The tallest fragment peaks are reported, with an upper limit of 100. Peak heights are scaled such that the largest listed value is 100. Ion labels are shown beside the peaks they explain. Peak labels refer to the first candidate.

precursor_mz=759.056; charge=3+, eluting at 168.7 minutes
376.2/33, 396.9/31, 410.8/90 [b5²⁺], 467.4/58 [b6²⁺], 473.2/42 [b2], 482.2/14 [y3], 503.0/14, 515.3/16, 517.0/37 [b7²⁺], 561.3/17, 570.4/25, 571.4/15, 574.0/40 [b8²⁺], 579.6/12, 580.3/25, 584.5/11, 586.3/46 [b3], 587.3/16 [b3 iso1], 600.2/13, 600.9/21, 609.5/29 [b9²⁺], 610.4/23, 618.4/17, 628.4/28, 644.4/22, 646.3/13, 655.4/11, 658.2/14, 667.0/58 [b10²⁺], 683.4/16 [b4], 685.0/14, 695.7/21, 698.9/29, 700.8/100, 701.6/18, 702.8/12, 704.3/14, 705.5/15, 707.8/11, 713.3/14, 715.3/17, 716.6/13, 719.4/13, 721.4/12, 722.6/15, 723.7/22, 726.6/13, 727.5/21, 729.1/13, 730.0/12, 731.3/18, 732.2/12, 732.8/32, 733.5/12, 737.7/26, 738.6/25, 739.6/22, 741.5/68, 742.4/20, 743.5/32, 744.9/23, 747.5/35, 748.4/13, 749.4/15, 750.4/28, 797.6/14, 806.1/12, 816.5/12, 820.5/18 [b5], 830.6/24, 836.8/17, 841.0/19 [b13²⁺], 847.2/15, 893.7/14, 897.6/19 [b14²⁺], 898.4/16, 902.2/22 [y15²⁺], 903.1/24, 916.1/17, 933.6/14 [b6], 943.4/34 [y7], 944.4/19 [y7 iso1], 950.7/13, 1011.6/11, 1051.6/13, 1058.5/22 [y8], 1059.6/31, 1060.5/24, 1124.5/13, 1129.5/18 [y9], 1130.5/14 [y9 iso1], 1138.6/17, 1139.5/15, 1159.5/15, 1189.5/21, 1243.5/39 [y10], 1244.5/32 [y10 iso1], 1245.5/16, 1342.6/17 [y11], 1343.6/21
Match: (+229.16)-QDLPHLVNADGQYLFC(+57.02)R
ID confidence: secure
Elemental formula: C98[13C]4H156N27[15N]O29S; Calculated mass: 2274.1418 Da; From protein: Monoglyceride lipase (Mgll, O35678); Residues: 17-33; Species: Mus musculus; Observed mass: 2274.146 Da; Specificity: one end was not made by the enzyme; Residues the ladder does not order: Q1-D2, G11-Y13, F15-R17

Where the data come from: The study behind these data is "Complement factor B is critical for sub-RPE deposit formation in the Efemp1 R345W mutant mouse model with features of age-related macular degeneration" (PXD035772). The sample originates from Mus musculus. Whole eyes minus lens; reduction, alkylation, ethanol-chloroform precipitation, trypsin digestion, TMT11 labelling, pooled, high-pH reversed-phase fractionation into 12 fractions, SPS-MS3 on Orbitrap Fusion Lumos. The enzyme used for digestion was trypsin. Acquisition details: instrument Orbitrap Fusion Lumos, fragmentation CID. Fragments were measured at unit resolution, so match them within 0.5 m/z.